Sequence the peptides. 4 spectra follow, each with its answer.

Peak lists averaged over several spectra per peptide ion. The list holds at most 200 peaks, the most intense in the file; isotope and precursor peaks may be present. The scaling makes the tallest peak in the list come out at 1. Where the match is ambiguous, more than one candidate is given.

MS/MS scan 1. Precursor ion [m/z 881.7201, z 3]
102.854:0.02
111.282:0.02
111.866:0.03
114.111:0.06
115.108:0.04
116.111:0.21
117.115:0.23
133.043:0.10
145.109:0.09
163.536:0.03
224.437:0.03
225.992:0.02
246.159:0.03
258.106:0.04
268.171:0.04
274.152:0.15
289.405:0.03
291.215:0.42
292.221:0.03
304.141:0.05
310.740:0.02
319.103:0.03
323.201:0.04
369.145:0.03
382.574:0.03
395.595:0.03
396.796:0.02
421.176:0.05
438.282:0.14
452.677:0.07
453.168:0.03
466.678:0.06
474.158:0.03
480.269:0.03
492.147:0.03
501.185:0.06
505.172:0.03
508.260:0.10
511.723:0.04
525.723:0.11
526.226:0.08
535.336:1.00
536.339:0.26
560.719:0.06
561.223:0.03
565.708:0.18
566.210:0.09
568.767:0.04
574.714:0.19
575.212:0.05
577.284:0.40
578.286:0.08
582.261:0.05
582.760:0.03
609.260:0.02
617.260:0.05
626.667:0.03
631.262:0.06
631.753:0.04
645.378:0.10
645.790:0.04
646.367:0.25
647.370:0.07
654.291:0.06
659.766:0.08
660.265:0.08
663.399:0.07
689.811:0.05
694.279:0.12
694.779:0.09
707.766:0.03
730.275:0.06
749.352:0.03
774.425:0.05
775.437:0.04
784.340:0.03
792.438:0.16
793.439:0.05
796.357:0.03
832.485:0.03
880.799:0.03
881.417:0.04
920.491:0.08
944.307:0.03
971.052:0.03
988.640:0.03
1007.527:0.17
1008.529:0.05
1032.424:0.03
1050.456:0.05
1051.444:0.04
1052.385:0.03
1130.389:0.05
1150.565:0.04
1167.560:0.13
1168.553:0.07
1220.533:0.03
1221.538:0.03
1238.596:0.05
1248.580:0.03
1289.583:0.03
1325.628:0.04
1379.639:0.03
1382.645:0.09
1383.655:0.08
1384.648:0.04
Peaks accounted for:
291.22 → y1
438.28 → y2
535.34 → y3
268.17 → y3^2
663.40 → y4
792.44 → y5
920.49 → y6
1007.53 → y7
1167.56 → y8
1238.60 → y9
1325.63 → y10
1382.65 → y11
274.15 → b1
508.26 → b3
466.68 → b6^2
574.71 → b8^2
631.26 → b9^2
659.77 → b10^2
645.38 → y4-H2O
646.37 → y4-NH3
774.43 → y5-H2O
577.28 → b4-H3PO4
501.19 → b7-H2O^2
525.72 → b8-H3PO4^2
565.71 → b8-H2O^2
582.26 → b9-H3PO4^2
654.29 → b11-H3PO4^2
694.28 → b11-H2O^2
689.81 → b12-H3PO4^2
246.16 → a1
480.27 → a3
258.11 → QE internal
319.10 → SAC(cam) internal
505.17 → C(cam)SQE internal
133.04 → C(cam) immonium
145.11 → cleaved tag
114.11 → reporter
115.11 → reporter
116.11 → reporter
117.12 → reporter
292.22 → y1 iso1
526.23 → b8-H3PO4^2 iso1
536.34 → y3 iso1
566.21 → b8-H2O^2 iso1
575.21 → b8^2 iso1
578.29 → b4-H3PO4 iso1
582.76 → b9-H3PO4^2 iso1
631.75 → b9^2 iso1
647.37 → y4-NH3 iso1
660.27 → b10^2 iso1
694.78 → b11-H2O^2 iso1
775.44 → y5-H2O iso1
793.44 → y5 iso1
1008.53 → y7 iso1
1168.55 → y8 iso1
1383.66 → y11 iso1
1384.65 → y11 iso2
Top candidate: (itraq4)-EPHS(ph)PC(cam)SELGSAC(cam)SQEQPFK(itraq4) (0.98)
Share of listed intensity explained: 80%
Organism: Mus musculus

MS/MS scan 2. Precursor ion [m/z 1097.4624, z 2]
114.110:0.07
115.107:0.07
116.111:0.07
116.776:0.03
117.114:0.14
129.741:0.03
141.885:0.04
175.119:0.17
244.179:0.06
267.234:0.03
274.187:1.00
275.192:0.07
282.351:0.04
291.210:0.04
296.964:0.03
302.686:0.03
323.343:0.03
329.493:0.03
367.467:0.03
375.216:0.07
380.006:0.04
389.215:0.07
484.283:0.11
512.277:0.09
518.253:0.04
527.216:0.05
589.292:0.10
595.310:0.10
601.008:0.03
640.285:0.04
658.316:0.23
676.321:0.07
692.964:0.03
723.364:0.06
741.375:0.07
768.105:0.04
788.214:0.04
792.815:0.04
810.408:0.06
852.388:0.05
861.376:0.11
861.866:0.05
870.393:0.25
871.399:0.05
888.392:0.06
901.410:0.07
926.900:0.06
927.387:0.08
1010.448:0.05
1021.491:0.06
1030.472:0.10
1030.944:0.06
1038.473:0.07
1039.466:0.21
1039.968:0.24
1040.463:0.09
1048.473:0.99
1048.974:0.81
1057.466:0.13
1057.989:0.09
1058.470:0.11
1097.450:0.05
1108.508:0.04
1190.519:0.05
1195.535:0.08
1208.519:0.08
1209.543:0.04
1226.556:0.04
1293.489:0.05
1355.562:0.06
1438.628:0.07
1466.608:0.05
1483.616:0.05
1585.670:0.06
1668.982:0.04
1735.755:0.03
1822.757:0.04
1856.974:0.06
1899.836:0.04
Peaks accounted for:
175.12 → y1
274.19 → y2
389.22 → y3
518.25 → y4
589.29 → y5
1293.49 → y11
244.18 → b1
375.22 → b2
512.28 → b3
741.38 → b5
901.41 → b6
1038.47 → b7
1226.56 → b9
1438.63 → b11
658.32 → y6-H3PO4
870.39 → y8-H3PO4
1195.54 → y11-H3PO4
1355.56 → y12-H3PO4
1483.62 → y13-H3PO4
861.38 → y15-H3PO4^2
926.90 → y16-H3PO4^2
595.31 → b4-H2O
723.36 → b5-H2O
1208.52 → b9-H2O
1209.54 → b9-NH3
1822.76 → b15-H3PO4
484.28 → a3
1048.47 → parent-H3PO4^2
1097.45 → parent^2
114.11 → reporter
115.11 → reporter
116.11 → reporter
117.11 → reporter
275.19 → y2 iso1
861.87 → y15-H3PO4^2 iso1
871.40 → y8-H3PO4 iso1
927.39 → y16-H3PO4^2 iso1
1048.97 → parent-H3PO4^2 iso1
Top candidate: (itraq4)-VMHTQC(cam)HSTPDS(ph)AEDVR (0.90); else (itraq4)-VMHTQC(cam)HST(ph)PDSAEDVR (0.05)
Share of listed intensity explained: 71%
Organism: Mus musculus

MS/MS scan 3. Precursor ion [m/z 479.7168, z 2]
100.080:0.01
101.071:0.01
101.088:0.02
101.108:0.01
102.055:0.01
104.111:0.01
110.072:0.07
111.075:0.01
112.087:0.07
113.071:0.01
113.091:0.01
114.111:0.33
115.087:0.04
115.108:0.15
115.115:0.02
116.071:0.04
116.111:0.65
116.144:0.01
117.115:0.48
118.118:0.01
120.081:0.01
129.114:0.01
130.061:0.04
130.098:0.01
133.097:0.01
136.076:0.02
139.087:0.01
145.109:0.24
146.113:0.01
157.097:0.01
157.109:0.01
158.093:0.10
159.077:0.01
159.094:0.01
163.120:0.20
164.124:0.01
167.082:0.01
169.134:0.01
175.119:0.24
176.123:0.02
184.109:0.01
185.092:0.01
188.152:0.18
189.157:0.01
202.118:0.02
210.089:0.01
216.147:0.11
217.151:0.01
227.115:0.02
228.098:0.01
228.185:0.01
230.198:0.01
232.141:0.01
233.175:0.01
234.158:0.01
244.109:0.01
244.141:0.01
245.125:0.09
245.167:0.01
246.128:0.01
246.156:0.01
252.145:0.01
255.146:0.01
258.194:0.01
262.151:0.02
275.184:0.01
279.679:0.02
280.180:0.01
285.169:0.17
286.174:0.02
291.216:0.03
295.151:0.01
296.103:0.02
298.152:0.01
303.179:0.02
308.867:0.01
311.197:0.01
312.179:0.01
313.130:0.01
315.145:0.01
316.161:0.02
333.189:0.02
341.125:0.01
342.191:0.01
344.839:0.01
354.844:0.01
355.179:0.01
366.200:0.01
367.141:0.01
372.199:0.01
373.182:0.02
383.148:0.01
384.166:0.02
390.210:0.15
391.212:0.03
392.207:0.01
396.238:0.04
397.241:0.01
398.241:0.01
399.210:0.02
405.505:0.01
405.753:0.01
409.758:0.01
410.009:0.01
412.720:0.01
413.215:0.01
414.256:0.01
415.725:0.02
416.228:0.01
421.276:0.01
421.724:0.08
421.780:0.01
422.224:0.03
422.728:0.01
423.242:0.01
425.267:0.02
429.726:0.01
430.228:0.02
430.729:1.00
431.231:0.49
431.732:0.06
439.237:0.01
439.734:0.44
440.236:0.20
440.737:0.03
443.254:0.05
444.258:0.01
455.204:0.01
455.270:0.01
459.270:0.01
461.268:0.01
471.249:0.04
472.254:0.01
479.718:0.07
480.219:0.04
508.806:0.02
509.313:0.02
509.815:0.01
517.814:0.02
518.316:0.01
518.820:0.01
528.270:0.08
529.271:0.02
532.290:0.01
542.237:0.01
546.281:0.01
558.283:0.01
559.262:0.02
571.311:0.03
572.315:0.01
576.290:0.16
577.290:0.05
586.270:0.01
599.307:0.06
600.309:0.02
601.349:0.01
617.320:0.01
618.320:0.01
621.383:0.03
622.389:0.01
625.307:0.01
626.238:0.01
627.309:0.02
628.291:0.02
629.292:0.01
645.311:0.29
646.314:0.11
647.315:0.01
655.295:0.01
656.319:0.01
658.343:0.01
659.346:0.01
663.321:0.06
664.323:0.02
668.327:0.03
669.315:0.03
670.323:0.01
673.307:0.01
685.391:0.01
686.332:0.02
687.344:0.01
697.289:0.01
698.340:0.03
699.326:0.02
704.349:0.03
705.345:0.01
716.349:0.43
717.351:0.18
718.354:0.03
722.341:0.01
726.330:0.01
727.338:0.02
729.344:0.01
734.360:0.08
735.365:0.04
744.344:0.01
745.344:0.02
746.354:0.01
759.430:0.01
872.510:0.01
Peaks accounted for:
175.12 → y1
262.15 → y2
333.19 → y3
390.21 → y4
576.29 → y5
216.15 → b1
383.15 → b2
697.29 → b5
157.11 → y1-H2O
158.09 → y1-NH3
244.14 → y2-H2O
245.13 → y2-NH3
316.16 → y3-NH3
372.20 → y4-H2O
373.18 → y4-NH3
558.28 → y5-H2O
559.26 → y5-NH3
645.31 → y6-H3PO4
285.17 → b2-H3PO4
471.25 → b3-H3PO4
528.27 → b4-H3PO4
599.31 → b5-H3PO4
686.33 → b6-H3PO4
188.15 → a1
430.73 → parent-H3PO4^2
479.72 → parent^2
159.08 → AS internal
244.11 → WG internal
315.15 → WGA internal
112.09 → R-NH3 immonium
129.11 → R immonium
159.09 → W immonium
145.11 → cleaved tag
114.11 → reporter
115.11 → reporter
115.12 → reporter
116.11 → reporter
117.12 → reporter
113.09 → R-NH3 immonium iso1
118.12 → reporter iso1
146.11 → cleaved tag iso1
176.12 → y1 iso1
189.16 → a1 iso1
217.15 → b1 iso1
246.13 → y2-NH3 iso1
286.17 → b2-H3PO4 iso1
391.21 → y4 iso1
431.23 → parent-H3PO4^2 iso1
431.73 → parent-H3PO4^2 iso2
472.25 → b3-H3PO4 iso1
480.22 → parent^2 iso1
529.27 → b4-H3PO4 iso1
577.29 → y5 iso1
600.31 → b5-H3PO4 iso1
646.31 → y6-H3PO4 iso1
647.32 → y6-H3PO4 iso2
687.34 → b6-H3PO4 iso1
Top candidate: (itraq4)-AS(ph)WGASR (0.99)
Share of listed intensity explained: 64%
Organism: Mus musculus

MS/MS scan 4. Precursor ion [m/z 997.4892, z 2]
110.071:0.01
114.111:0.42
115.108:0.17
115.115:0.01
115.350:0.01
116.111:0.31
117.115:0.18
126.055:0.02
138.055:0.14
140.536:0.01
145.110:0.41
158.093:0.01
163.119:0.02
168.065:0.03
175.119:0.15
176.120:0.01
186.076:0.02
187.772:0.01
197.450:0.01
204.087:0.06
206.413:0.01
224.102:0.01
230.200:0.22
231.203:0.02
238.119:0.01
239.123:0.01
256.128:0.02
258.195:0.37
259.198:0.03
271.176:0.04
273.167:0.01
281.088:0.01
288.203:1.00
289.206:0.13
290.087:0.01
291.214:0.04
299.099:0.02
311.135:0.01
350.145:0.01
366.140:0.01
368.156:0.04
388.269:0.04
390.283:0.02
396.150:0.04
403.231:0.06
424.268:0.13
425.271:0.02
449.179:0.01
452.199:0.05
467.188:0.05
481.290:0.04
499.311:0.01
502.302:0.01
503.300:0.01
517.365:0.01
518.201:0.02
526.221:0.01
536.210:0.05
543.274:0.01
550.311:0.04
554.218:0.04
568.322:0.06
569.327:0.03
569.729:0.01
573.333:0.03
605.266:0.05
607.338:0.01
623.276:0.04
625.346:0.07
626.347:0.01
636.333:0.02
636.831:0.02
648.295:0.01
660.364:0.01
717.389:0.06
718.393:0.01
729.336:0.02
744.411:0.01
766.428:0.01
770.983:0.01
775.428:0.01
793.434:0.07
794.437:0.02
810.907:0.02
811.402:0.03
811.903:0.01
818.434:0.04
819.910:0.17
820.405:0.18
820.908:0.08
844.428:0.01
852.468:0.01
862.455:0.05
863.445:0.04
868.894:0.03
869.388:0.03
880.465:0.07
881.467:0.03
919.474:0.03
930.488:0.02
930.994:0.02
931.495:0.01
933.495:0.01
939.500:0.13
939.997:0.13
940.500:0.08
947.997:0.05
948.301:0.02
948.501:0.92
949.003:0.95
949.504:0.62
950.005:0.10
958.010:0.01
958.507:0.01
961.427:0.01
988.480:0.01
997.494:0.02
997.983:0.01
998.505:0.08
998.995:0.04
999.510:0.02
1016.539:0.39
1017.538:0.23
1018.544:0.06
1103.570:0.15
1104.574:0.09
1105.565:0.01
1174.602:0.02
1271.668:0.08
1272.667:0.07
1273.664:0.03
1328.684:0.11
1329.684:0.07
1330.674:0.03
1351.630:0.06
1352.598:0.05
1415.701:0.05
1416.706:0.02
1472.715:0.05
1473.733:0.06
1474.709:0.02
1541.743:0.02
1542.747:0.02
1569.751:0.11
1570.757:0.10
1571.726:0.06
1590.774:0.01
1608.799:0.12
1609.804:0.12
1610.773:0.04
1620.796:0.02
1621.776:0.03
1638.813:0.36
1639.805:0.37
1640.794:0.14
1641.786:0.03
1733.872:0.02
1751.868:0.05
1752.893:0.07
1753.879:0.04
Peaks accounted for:
175.12 → y1
288.20 → y2
403.23 → y3
502.30 → y4
573.33 → y5
660.36 → y6
717.39 → y7
818.43 → y8
919.47 → y9
1016.54 → y10
1103.57 → y11
1174.60 → y12
1271.67 → y13
636.33 → y13^2
1328.68 → y14
1415.70 → y15
1472.72 → y16
868.89 → y18^2
258.20 → b1
158.09 → y1-NH3
271.18 → y2-NH3
543.27 → y11-H2O^2
1541.74 → y17-H3PO4
1638.81 → y18-H3PO4
819.91 → y18-H3PO4^2
424.27 → b3-H3PO4
481.29 → b4-H3PO4
568.32 → b5-H3PO4
648.30 → b5-H2O
625.35 → b6-H3PO4
793.43 → b8-H3PO4
880.47 → b9-H3PO4
1608.80 → b17-H3PO4
230.20 → a1
948.50 → parent-H3PO4^2
988.48 → parent-H2O^2
997.49 → parent^2
238.12 → PAS-H2O internal
256.13 → PAS internal
145.11 → cleaved tag
114.11 → reporter
115.11 → reporter
115.12 → reporter
116.11 → reporter
117.12 → reporter
176.12 → y1 iso1
231.20 → a1 iso1
259.20 → b1 iso1
289.21 → y2 iso1
425.27 → b3-H3PO4 iso1
569.33 → b5-H3PO4 iso1
626.35 → b6-H3PO4 iso1
636.83 → y13^2 iso1
718.39 → y7 iso1
794.44 → b8-H3PO4 iso1
820.41 → y18-H3PO4^2 iso1
820.91 → y18-H3PO4^2 iso2
869.39 → y18^2 iso1
881.47 → b9-H3PO4 iso1
949.00 → parent-H3PO4^2 iso1
949.50 → parent-H3PO4^2 iso2
950.01 → parent-H3PO4^2 iso3
997.98 → parent^2 iso1
1017.54 → y10 iso1
1018.54 → y10 iso2
1104.57 → y11 iso1
1105.57 → y11 iso2
1272.67 → y13 iso1
1273.66 → y13 iso2
1329.68 → y14 iso1
1330.67 → y14 iso2
1416.71 → y15 iso1
1473.73 → y16 iso1
1542.75 → y17-H3PO4 iso1
1609.80 → b17-H3PO4 iso1
1639.81 → y18-H3PO4 iso1
1640.79 → y18-H3PO4 iso2
1641.79 → y18-H3PO4 iso3
Top candidate: (itraq4)-LPS(ph)GSGPASPTTGSAVDIR (0.99)
Share of listed intensity explained: 80%

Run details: Organism: Mus musculus. Fragment ions were generated by HCD.